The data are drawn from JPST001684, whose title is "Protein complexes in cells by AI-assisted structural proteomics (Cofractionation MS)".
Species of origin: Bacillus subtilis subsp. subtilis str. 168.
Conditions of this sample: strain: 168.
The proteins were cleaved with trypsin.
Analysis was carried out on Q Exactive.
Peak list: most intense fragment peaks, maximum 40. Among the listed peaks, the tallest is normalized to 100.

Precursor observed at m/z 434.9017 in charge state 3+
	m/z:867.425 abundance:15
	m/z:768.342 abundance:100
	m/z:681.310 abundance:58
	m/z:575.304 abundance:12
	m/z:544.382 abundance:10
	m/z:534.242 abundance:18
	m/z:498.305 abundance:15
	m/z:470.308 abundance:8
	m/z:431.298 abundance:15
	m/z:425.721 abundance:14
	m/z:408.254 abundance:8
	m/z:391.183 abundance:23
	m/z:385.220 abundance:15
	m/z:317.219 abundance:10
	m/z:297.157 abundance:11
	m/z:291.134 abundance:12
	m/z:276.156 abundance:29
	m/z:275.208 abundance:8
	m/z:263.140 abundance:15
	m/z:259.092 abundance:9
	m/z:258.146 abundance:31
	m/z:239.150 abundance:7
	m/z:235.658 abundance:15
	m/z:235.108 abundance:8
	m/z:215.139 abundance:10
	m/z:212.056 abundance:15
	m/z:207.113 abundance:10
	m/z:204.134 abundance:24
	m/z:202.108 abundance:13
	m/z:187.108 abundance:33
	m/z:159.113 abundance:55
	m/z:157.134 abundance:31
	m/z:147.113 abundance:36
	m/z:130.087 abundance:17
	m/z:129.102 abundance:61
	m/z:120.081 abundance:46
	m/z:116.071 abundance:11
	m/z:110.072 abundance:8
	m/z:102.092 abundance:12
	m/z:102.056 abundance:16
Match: TLEERVADLEK
How sure: 90%
Alternatives: n/a
Monoisotopic mass: 1301.6827 Da
Explained intensity: 25%
Measured neutral mass: 1301.683 Da
Assignments: 102.056 (Imm-E), 129.102 (y1-H2O), 130.087 (y1-NH3), 147.113 (y1), 215.139 (b2), 258.146 (y2-H2O), 276.156 (y2), 575.304 (y5)